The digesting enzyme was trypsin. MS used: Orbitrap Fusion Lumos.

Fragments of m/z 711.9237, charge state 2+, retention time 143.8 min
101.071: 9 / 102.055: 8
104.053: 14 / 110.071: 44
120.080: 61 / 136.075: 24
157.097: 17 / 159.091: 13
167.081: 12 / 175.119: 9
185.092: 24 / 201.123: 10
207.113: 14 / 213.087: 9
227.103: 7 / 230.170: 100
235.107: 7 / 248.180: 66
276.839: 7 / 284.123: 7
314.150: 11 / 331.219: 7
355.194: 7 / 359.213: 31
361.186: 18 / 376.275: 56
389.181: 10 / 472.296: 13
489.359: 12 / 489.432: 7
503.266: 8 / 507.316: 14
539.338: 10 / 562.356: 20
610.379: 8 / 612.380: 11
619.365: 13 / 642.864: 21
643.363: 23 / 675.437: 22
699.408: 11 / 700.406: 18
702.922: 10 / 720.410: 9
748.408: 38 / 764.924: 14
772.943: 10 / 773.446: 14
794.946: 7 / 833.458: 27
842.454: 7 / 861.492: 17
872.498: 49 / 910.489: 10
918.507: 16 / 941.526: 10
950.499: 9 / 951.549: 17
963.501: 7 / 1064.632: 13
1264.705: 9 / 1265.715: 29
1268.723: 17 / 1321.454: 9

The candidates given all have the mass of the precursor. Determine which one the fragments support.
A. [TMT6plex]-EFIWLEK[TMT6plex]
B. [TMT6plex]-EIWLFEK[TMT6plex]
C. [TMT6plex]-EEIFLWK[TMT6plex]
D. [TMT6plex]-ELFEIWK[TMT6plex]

Select D ([TMT6plex]-ELFEIWK[TMT6plex]). Matched b and y ions: 4 for A, 5 for B, 7 for C and 10 for D.

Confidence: 99%
Assigned peaks:
immonium E: 102.055
immonium F: 120.080
immonium W: 159.091
whole tag: 230.170
a1: 331.219
b1: 359.213
y1: 376.275
b2: 472.296
y2: 562.356
b3: 619.365
y3: 675.437
prec-H2O++: 702.922
a4: 720.410
b4: 748.408
b5: 861.492
y5: 951.549
y6: 1064.632